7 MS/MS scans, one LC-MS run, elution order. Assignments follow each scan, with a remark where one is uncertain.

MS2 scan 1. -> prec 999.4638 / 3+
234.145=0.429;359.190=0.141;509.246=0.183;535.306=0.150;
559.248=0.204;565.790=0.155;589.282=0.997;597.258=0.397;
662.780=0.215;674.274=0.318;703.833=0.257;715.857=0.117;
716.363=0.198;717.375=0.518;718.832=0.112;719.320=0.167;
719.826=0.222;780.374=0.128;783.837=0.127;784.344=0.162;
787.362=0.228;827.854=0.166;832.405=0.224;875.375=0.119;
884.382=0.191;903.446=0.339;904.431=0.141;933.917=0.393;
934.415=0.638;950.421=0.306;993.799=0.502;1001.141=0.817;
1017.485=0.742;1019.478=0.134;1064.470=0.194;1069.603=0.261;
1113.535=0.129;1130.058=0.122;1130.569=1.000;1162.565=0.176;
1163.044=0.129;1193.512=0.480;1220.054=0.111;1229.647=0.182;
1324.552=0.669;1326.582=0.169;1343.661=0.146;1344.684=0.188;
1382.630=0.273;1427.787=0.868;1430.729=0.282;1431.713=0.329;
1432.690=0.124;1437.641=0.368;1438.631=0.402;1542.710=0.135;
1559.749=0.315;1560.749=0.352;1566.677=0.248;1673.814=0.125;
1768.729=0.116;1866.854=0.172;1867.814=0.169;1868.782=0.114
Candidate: TREGN(deam)DLYNEMIESNVINADKPEESK
Certainty: 0.95
Next best: n/a
Calculated monoisotopic mass: 2995.3717 Da | Measured neutral mass: 2995.370 Da
Peak annotations:
234.145=0.429 [y2];359.190=0.141 [y6^2];509.246=0.183 [y9^2];535.306=0.150 [unassigned];
559.248=0.204 [b5];565.790=0.155 [y10^2];589.282=0.997 [y5];597.258=0.397 [b10^2];
662.780=0.215 [b11^2];674.274=0.318 [b6];703.833=0.257 [unassigned];715.857=0.117 [y13^2];
716.363=0.198 [y13^2 iso1];717.375=0.518 [y6];718.832=0.112 [unassigned];719.320=0.167 [b12^2];
719.826=0.222 [b12^2 iso1];780.374=0.128 [y14^2];783.837=0.127 [b13^2];784.344=0.162 [b13^2 iso1];
787.362=0.228 [b7];827.854=0.166 [unassigned];832.405=0.224 [y7];875.375=0.119 [b15-H2O^2];
884.382=0.191 [b15^2];903.446=0.339 [y8];904.431=0.141 [unassigned];933.917=0.393 [b16^2];
934.415=0.638 [b16^2 iso1];950.421=0.306 [b8];993.799=0.502 [parent-NH3^3];1001.141=0.817 [unassigned];
1017.485=0.742 [y9];1019.478=0.134 [unassigned];1064.470=0.194 [b9];1069.603=0.261 [unassigned];
1113.535=0.129 [y10-NH3];1130.058=0.122 [unassigned];1130.569=1.000 [y10];1162.565=0.176 [unassigned];
1163.044=0.129 [unassigned];1193.512=0.480 [b10];1220.054=0.111 [unassigned];1229.647=0.182 [y11];
1324.552=0.669 [b11];1326.582=0.169 [unassigned];1343.661=0.146 [y12];1344.684=0.188 [unassigned];
1382.630=0.273 [unassigned];1427.787=0.868 [unassigned];1430.729=0.282 [y13];1431.713=0.329 [unassigned];
1432.690=0.124 [unassigned];1437.641=0.368 [b12];1438.631=0.402 [unassigned];1542.710=0.135 [y14-NH3];
1559.749=0.315 [y14];1560.749=0.352 [y14 iso1];1566.677=0.248 [b13];1673.814=0.125 [unassigned];
1768.729=0.116 [unassigned];1866.854=0.172 [b16];1867.814=0.169 [unassigned];1868.782=0.114 [unassigned]

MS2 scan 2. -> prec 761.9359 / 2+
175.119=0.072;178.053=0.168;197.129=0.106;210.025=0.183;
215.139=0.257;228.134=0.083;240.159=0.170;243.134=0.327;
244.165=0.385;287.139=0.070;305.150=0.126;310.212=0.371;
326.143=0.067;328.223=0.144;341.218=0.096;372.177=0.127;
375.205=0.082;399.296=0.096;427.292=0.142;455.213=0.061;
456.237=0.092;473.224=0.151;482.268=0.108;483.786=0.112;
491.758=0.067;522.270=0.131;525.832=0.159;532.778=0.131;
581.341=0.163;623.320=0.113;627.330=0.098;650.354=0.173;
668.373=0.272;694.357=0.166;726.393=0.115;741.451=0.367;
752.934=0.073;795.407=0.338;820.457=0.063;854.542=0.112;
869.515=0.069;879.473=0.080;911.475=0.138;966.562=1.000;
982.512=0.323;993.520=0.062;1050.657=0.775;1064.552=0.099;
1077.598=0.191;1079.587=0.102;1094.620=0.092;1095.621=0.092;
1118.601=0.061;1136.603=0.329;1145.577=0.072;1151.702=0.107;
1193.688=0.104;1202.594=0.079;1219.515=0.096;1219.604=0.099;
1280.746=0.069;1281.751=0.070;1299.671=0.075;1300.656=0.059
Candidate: LEETPVLPAEIAIK
Certainty: 0.80
Next best: n/a
Measured neutral mass: 1521.857 Da
Peak annotations:
175.119=0.072 [unassigned];178.053=0.168 [unassigned];197.129=0.106 [unassigned];210.025=0.183 [unassigned];
215.139=0.257 [a2];228.134=0.083 [unassigned];240.159=0.170 [unassigned];243.134=0.327 [b2];
244.165=0.385 [unassigned];287.139=0.070 [unassigned];305.150=0.126 [unassigned];310.212=0.371 [internal PVL];
326.143=0.067 [unassigned];328.223=0.144 [unassigned];341.218=0.096 [unassigned];372.177=0.127 [b3];
375.205=0.082 [unassigned];399.296=0.096 [unassigned];427.292=0.142 [y4-NH3];455.213=0.061 [b4-H2O];
456.237=0.092 [unassigned];473.224=0.151 [b4];482.268=0.108 [unassigned];483.786=0.112 [unassigned];
491.758=0.067 [unassigned];522.270=0.131 [unassigned];525.832=0.159 [y10^2];532.778=0.131 [unassigned];
581.341=0.163 [unassigned];623.320=0.113 [unassigned];627.330=0.098 [unassigned];650.354=0.173 [unassigned];
668.373=0.272 [unassigned];694.357=0.166 [unassigned];726.393=0.115 [unassigned];741.451=0.367 [y7];
752.934=0.073 [parent-H2O^2];795.407=0.338 [unassigned];820.457=0.063 [unassigned];854.542=0.112 [y8];
869.515=0.069 [unassigned];879.473=0.080 [unassigned];911.475=0.138 [unassigned];966.562=1.000 [unassigned];
982.512=0.323 [unassigned];993.520=0.062 [unassigned];1050.657=0.775 [y10];1064.552=0.099 [unassigned];
1077.598=0.191 [unassigned];1079.587=0.102 [unassigned];1094.620=0.092 [unassigned];1095.621=0.092 [unassigned];
1118.601=0.061 [unassigned];1136.603=0.329 [unassigned];1145.577=0.072 [unassigned];1151.702=0.107 [y11];
1193.688=0.104 [unassigned];1202.594=0.079 [unassigned];1219.515=0.096 [unassigned];1219.604=0.099 [unassigned];
1280.746=0.069 [y12];1281.751=0.070 [y12 iso1];1299.671=0.075 [unassigned];1300.656=0.059 [unassigned]

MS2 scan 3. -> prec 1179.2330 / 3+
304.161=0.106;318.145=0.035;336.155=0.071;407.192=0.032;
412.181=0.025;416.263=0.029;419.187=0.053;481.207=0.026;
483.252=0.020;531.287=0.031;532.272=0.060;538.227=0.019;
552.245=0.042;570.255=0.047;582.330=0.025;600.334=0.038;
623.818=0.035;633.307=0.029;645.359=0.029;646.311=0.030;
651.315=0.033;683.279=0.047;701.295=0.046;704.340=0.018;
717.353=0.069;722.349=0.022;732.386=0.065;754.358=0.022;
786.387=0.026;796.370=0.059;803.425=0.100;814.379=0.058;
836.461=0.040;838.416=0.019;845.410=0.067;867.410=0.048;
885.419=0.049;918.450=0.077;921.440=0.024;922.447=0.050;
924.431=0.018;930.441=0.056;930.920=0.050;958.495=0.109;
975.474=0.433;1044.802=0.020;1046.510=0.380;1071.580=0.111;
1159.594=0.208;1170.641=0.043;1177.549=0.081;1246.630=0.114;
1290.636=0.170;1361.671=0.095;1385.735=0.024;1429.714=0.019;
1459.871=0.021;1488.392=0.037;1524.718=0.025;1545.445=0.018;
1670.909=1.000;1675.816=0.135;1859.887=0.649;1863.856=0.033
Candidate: YAAC(cam)IRDLDYYLRYATYAMLAGDASILDER isolated at M+3
Certainty: 0.90
Next best: n/a
Calculated monoisotopic mass: 3531.6803 Da | Measured neutral mass: 3534.677 Da (M+3 peak)
Peak annotations:
304.161=0.106 [y2];318.145=0.035 [internal YAT-H2O];336.155=0.071 [internal YAT];407.192=0.032 [internal ATYA];
412.181=0.025 [unassigned];416.263=0.029 [unassigned];419.187=0.053 [y3];481.207=0.026 [unassigned];
483.252=0.020 [unassigned];531.287=0.031 [unassigned];532.272=0.060 [y4];538.227=0.019 [unassigned];
552.245=0.042 [unassigned];570.255=0.047 [unassigned];582.330=0.025 [unassigned];600.334=0.038 [unassigned];
623.818=0.035 [unassigned];633.307=0.029 [unassigned];645.359=0.029 [y5];646.311=0.030 [unassigned];
651.315=0.033 [unassigned];683.279=0.047 [unassigned];701.295=0.046 [unassigned];704.340=0.018 [unassigned];
717.353=0.069 [b6-H2O];722.349=0.022 [unassigned];732.386=0.065 [y6];754.358=0.022 [y14-NH3^2];
786.387=0.026 [unassigned];796.370=0.059 [unassigned];803.425=0.100 [y7];814.379=0.058 [unassigned];
836.461=0.040 [unassigned];838.416=0.019 [unassigned];845.410=0.067 [unassigned];867.410=0.048 [unassigned];
885.419=0.049 [unassigned];918.450=0.077 [y8];921.440=0.024 [y17-H2O^2];922.447=0.050 [unassigned];
924.431=0.018 [unassigned];930.441=0.056 [y17^2];930.920=0.050 [unassigned];958.495=0.109 [unassigned];
975.474=0.433 [y9];1044.802=0.020 [unassigned];1046.510=0.380 [y10];1071.580=0.111 [unassigned];
1159.594=0.208 [y11];1170.641=0.043 [unassigned];1177.549=0.081 [unassigned];1246.630=0.114 [unassigned];
1290.636=0.170 [y12];1361.671=0.095 [y13];1385.735=0.024 [unassigned];1429.714=0.019 [unassigned];
1459.871=0.021 [unassigned];1488.392=0.037 [unassigned];1524.718=0.025 [unassigned];1545.445=0.018 [unassigned];
1670.909=1.000 [unassigned];1675.816=0.135 [unassigned];1859.887=0.649 [y17];1863.856=0.033 [unassigned]

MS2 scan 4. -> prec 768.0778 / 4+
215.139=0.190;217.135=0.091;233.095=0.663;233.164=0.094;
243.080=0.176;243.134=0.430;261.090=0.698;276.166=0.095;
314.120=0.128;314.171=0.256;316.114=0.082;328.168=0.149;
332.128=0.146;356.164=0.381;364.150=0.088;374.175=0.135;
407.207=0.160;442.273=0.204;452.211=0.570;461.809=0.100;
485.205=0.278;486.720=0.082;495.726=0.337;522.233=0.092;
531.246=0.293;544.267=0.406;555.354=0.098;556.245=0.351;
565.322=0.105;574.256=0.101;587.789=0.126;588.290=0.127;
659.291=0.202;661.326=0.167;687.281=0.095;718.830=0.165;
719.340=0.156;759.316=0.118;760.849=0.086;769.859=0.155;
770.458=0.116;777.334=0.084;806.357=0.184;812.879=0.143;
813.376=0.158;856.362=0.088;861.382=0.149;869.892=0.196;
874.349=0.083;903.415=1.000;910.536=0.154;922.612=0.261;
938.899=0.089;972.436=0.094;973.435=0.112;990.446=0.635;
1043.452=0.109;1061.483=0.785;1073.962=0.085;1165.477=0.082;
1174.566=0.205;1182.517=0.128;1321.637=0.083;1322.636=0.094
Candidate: EMIEAMAEDSSLNSTDFIASPFDHMTR with an aluminium ion in place of three protons (+23.958 Da); the site is not settled
Certainty: 0.90
Next best: n/a
Measured neutral mass: 3068.282 Da
Peak annotations:
215.139=0.190 [internal IE-CO];217.135=0.091 [unassigned];233.095=0.663 [a2];233.164=0.094 [unassigned];
243.080=0.176 [b2-H2O];243.134=0.430 [internal IE];261.090=0.698 [b2];276.166=0.095 [y2];
314.120=0.128 [internal EAM-H2O];314.171=0.256 [internal IEA];316.114=0.082 [unassigned];328.168=0.149 [unassigned];
332.128=0.146 [internal EAM];356.164=0.381 [b3-H2O];364.150=0.088 [internal TDF];374.175=0.135 [b3];
407.207=0.160 [y3];442.273=0.204 [unassigned];452.211=0.570 [y7^2];461.809=0.100 [unassigned];
485.205=0.278 [b4-H2O];486.720=0.082 [y8-H2O^2];495.726=0.337 [y8^2];522.233=0.092 [unassigned];
531.246=0.293 [y9^2];544.267=0.406 [y4];555.354=0.098 [unassigned];556.245=0.351 [b5-H2O];
565.322=0.105 [unassigned];574.256=0.101 [b5];587.789=0.126 [y10^2];588.290=0.127 [y10^2 iso1];
659.291=0.202 [y5];661.326=0.167 [y11^2];687.281=0.095 [b6-H2O];718.830=0.165 [y12^2];
719.340=0.156 [unassigned];759.316=0.118 [unassigned];760.849=0.086 [y13-NH3^2];769.859=0.155 [unassigned];
770.458=0.116 [unassigned];777.334=0.084 [unassigned];806.357=0.184 [y6];812.879=0.143 [y14^2];
813.376=0.158 [y14^2 iso1];856.362=0.088 [y23^3];861.382=0.149 [y15-NH3^2];869.892=0.196 [y15^2];
874.349=0.083 [unassigned];903.415=1.000 [y7];910.536=0.154 [unassigned];922.612=0.261 [unassigned];
938.899=0.089 [unassigned];972.436=0.094 [y8-H2O];973.435=0.112 [y8-H2O iso1];990.446=0.635 [y8];
1043.452=0.109 [unassigned];1061.483=0.785 [y9];1073.962=0.085 [y19-H2O^2];1165.477=0.082 [unassigned];
1174.566=0.205 [y10];1182.517=0.128 [unassigned];1321.637=0.083 [y11];1322.636=0.094 [y11 iso1]

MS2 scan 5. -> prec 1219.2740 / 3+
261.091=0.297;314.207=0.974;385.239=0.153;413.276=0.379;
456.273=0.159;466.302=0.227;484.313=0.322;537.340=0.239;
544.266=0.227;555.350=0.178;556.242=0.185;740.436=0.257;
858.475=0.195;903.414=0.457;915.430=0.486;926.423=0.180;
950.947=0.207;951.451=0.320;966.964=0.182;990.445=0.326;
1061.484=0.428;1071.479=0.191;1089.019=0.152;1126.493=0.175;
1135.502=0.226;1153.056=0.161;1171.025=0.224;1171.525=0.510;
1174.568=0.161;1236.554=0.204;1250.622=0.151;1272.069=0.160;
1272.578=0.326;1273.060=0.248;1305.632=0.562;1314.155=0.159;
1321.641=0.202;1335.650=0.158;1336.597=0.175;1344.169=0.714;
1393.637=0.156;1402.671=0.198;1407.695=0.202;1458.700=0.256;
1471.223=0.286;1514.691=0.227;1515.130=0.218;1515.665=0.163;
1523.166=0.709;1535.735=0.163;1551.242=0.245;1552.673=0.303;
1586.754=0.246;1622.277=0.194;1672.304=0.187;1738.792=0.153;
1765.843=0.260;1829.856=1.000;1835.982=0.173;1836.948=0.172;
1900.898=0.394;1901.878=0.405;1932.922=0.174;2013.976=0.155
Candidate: TIVVAANANDPATLQYLAPYTGATLAEHFM(ox)YQGK
Certainty: 0.85
Next best: n/a
Calculated monoisotopic mass: 3654.8028 Da | Measured neutral mass: 3654.800 Da
Peak annotations:
261.091=0.297 [unassigned];314.207=0.974 [b3];385.239=0.153 [unassigned];413.276=0.379 [b4];
456.273=0.159 [unassigned];466.302=0.227 [b5-H2O];484.313=0.322 [b5];537.340=0.239 [b6-H2O];
544.266=0.227 [unassigned];555.350=0.178 [b6];556.242=0.185 [unassigned];740.436=0.257 [b8];
858.475=0.195 [unassigned];903.414=0.457 [unassigned];915.430=0.486 [y16^2];926.423=0.180 [y7];
950.947=0.207 [y17^2];951.451=0.320 [y17^2 iso1];966.964=0.182 [unassigned];990.445=0.326 [unassigned];
1061.484=0.428 [unassigned];1071.479=0.191 [unassigned];1089.019=0.152 [y19^2];1126.493=0.175 [y9];
1135.502=0.226 [unassigned];1153.056=0.161 [y20^2];1171.025=0.224 [unassigned];1171.525=0.510 [unassigned];
1174.568=0.161 [unassigned];1236.554=0.204 [unassigned];1250.622=0.151 [unassigned];1272.069=0.160 [unassigned];
1272.578=0.326 [unassigned];1273.060=0.248 [unassigned];1305.632=0.562 [unassigned];1314.155=0.159 [unassigned];
1321.641=0.202 [unassigned];1335.650=0.158 [y24-NH3^2];1336.597=0.175 [unassigned];1344.169=0.714 [y24^2];
1393.637=0.156 [unassigned];1402.671=0.198 [unassigned];1407.695=0.202 [unassigned];1458.700=0.256 [y26^2];
1471.223=0.286 [unassigned];1514.691=0.227 [unassigned];1515.130=0.218 [unassigned];1515.665=0.163 [unassigned];
1523.166=0.709 [unassigned];1535.735=0.163 [unassigned];1551.242=0.245 [y28^2];1552.673=0.303 [unassigned];
1586.754=0.246 [y29^2];1622.277=0.194 [y30^2];1672.304=0.187 [unassigned];1738.792=0.153 [unassigned];
1765.843=0.260 [unassigned];1829.856=1.000 [y16];1835.982=0.173 [unassigned];1836.948=0.172 [unassigned];
1900.898=0.394 [y17];1901.878=0.405 [unassigned];1932.922=0.174 [unassigned];2013.976=0.155 [y18]

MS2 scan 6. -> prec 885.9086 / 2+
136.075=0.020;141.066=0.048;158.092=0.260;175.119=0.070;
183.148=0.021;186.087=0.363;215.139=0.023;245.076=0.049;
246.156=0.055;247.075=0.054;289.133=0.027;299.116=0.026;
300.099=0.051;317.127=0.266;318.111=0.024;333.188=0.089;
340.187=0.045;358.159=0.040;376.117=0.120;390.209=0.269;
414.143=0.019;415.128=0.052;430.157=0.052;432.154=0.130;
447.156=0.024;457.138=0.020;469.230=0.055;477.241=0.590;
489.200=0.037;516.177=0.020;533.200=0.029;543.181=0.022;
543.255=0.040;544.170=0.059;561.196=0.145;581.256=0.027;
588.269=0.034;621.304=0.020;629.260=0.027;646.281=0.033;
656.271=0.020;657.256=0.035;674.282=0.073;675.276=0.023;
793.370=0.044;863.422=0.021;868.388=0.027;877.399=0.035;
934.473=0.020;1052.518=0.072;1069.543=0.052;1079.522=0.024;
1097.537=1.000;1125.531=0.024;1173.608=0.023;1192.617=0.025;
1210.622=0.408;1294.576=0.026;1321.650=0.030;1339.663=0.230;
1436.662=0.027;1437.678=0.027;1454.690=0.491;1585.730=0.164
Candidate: NAMDELKAYFE(-h2o)SGSAR
Certainty: 0.85
Next best: n/a
Calculated monoisotopic mass: 1769.8043 Da | Measured neutral mass: 1769.803 Da
Peak annotations:
136.075=0.020 [Y immonium];141.066=0.048 [unassigned];158.092=0.260 [a2];175.119=0.070 [y1];
183.148=0.021 [unassigned];186.087=0.363 [b2];215.139=0.023 [unassigned];245.076=0.049 [internal DE];
246.156=0.055 [y2];247.075=0.054 [internal MD];289.133=0.027 [a3];299.116=0.026 [b3-H2O];
300.099=0.051 [b3-NH3];317.127=0.266 [b3];318.111=0.024 [internal AMD];333.188=0.089 [y3];
340.187=0.045 [unassigned];358.159=0.040 [internal DEL];376.117=0.120 [internal MDE];390.209=0.269 [y4];
414.143=0.019 [b4-H2O];415.128=0.052 [b4-NH3];430.157=0.052 [unassigned];432.154=0.130 [b4];
447.156=0.024 [internal AMDE];457.138=0.020 [unassigned];469.230=0.055 [unassigned];477.241=0.590 [y5];
489.200=0.037 [internal MDEL];516.177=0.020 [unassigned];533.200=0.029 [a5];543.181=0.022 [b5-H2O];
543.255=0.040 [unassigned];544.170=0.059 [b5-NH3];561.196=0.145 [b5];581.256=0.027 [unassigned];
588.269=0.034 [y6];621.304=0.020 [unassigned];629.260=0.027 [unassigned];646.281=0.033 [unassigned];
656.271=0.020 [b6-H2O];657.256=0.035 [b6-NH3];674.282=0.073 [b6];675.276=0.023 [unassigned];
793.370=0.044 [y14^2];863.422=0.021 [unassigned];868.388=0.027 [unassigned];877.399=0.035 [parent-NH3^2];
934.473=0.020 [unassigned];1052.518=0.072 [unassigned];1069.543=0.052 [unassigned];1079.522=0.024 [y10-H2O];
1097.537=1.000 [y10];1125.531=0.024 [unassigned];1173.608=0.023 [unassigned];1192.617=0.025 [y11-H2O];
1210.622=0.408 [y11];1294.576=0.026 [b11];1321.650=0.030 [y12-H2O];1339.663=0.230 [y12];
1436.662=0.027 [unassigned];1437.678=0.027 [unassigned];1454.690=0.491 [y13];1585.730=0.164 [y14]

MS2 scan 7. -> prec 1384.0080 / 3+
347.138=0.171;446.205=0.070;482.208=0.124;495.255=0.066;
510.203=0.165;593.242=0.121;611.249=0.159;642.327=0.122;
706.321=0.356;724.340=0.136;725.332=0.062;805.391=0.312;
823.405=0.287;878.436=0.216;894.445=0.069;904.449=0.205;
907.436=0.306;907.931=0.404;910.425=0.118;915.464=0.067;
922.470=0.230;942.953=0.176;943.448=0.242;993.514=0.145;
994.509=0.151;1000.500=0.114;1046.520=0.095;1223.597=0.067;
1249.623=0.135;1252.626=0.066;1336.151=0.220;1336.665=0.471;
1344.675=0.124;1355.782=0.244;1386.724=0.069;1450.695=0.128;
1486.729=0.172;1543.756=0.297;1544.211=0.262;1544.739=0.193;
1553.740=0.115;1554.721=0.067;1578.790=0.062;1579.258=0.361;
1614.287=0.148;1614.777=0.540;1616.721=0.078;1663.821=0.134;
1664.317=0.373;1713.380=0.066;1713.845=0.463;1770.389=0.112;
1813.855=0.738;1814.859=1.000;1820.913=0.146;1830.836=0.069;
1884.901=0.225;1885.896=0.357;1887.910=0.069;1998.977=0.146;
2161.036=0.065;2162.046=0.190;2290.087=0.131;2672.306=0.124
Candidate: GAM(ox)AYTIVVAANANDPATLQ(deam)YLAPYTGATLAEHFMYQGK
Certainty: 0.40
Next best: n/a
Measured neutral mass: 4149.002 Da
Peak annotations:
347.138=0.171 [b4];446.205=0.070 [b5-CH4SO];482.208=0.124 [a5];495.255=0.066 [y4];
510.203=0.165 [b5];593.242=0.121 [b6-H2O];611.249=0.159 [b6];642.327=0.122 [unassigned];
706.321=0.356 [b7-H2O];724.340=0.136 [b7];725.332=0.062 [unassigned];805.391=0.312 [b8-H2O];
823.405=0.287 [b8];878.436=0.216 [unassigned];894.445=0.069 [unassigned];904.449=0.205 [b9-H2O];
907.436=0.306 [y16^2];907.931=0.404 [y16^2 iso1];910.425=0.118 [y7];915.464=0.067 [unassigned];
922.470=0.230 [b9];942.953=0.176 [y17^2];943.448=0.242 [y17^2 iso1];993.514=0.145 [b10];
994.509=0.151 [b10 iso1];1000.500=0.114 [unassigned];1046.520=0.095 [b11-H2O];1223.597=0.067 [y10];
1249.623=0.135 [b13];1252.626=0.066 [y22^2];1336.151=0.220 [unassigned];1336.665=0.471 [y24^2];
1344.675=0.124 [unassigned];1355.782=0.244 [unassigned];1386.724=0.069 [unassigned];1450.695=0.128 [unassigned];
1486.729=0.172 [y27^2];1543.756=0.297 [y28^2];1544.211=0.262 [unassigned];1544.739=0.193 [unassigned];
1553.740=0.115 [y14];1554.721=0.067 [unassigned];1578.790=0.062 [unassigned];1579.258=0.361 [y29^2];
1614.287=0.148 [unassigned];1614.777=0.540 [y30^2];1616.721=0.078 [unassigned];1663.821=0.134 [unassigned];
1664.317=0.373 [y31^2];1713.380=0.066 [unassigned];1713.845=0.463 [y32^2];1770.389=0.112 [y33^2];
1813.855=0.738 [y16];1814.859=1.000 [y16 iso1];1820.913=0.146 [y34^2];1830.836=0.069 [unassigned];
1884.901=0.225 [y17];1885.896=0.357 [y17 iso1];1887.910=0.069 [unassigned];1998.977=0.146 [unassigned];
2161.036=0.065 [y19];2162.046=0.190 [unassigned];2290.087=0.131 [y20];2672.306=0.124 [y24]

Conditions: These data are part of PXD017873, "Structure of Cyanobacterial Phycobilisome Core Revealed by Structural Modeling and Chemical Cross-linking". Sample from Synechocystis sp. PCC 6803 substr. GT-S. The proteins had been digested by trypsin. Mass spectrometer used: Q Exactive HF.